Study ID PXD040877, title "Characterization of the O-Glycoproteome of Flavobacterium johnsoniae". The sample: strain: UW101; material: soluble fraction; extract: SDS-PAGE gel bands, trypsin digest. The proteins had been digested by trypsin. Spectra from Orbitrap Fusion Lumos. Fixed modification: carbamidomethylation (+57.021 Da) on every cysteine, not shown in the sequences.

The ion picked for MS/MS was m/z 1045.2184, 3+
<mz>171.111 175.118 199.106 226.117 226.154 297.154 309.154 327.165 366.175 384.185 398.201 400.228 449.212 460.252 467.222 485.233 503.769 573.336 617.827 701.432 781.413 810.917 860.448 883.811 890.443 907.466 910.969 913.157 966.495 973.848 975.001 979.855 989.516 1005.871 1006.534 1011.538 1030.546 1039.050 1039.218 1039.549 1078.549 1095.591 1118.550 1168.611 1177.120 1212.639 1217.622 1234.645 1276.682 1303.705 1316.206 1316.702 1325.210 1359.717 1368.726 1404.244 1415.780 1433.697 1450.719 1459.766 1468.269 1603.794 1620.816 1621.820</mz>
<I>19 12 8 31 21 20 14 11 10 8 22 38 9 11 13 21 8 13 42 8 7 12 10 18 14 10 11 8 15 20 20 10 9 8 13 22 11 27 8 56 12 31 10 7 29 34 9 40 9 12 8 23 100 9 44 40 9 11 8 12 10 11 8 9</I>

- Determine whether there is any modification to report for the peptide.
  Negative.

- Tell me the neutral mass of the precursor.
  The expression (m/z − 1.00728) × 3 evaluates to 3132.633 Da.

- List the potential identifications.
  TPQASPKAYIKQTVGLTDVEVTYSRPGAR (very high)

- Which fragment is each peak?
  {"175.118": "y1", "400.228": "y4", "907.466": "y8", "1006.534": "y9", "503.769": "y9^2+", "1234.645": "y11", "617.827": "y11^2+", "1450.719": "y13", "1620.816": "y15", "810.917": "y15^2+", "860.448": "y16^2+", "910.969": "y17^2+", "975.001": "y18^2+", "1039.050": "y19^2+", "1095.591": "y20^2+", "1177.120": "y21^2+", "1212.639": "y22^2+", "1276.682": "y23^2+", "1325.210": "y24^2+", "1368.726": "y25^2+", "1404.244": "y26^2+", "1468.269": "y27^2+", "1011.538": "y28^3+", "199.106": "b2", "327.165": "b3", "398.201": "b4", "485.233": "b5", "781.413": "b8", "890.443": "y8-17", "989.516": "y9-17", "1118.550": "y10-17", "1217.622": "y11-17", "1433.697": "y13-17", "1603.794": "y15-17", "966.495": "y18-17^2+", "1030.546": "y19-17^2+", "1168.611": "y21-17^2+", "1316.206": "y24-18^2+", "1316.702": "y24-17^2+", "1359.717": "y25-18^2+", "1459.766": "y27-17^2+", "309.154": "b3-18", "467.222": "b5-18", "171.111": "a2", "1039.218": "p-18^3+", "1039.549": "p-17^3+", "226.117": "int(PQ)", "226.154": "int(PK)", "297.154": "int(PQA)", "384.185": "int(PQAS)", "460.252": "int(PKAY)", "573.336": "int(PKAYI)", "701.432": "int(PKAYIK)", "1621.820": "y15 iso1"}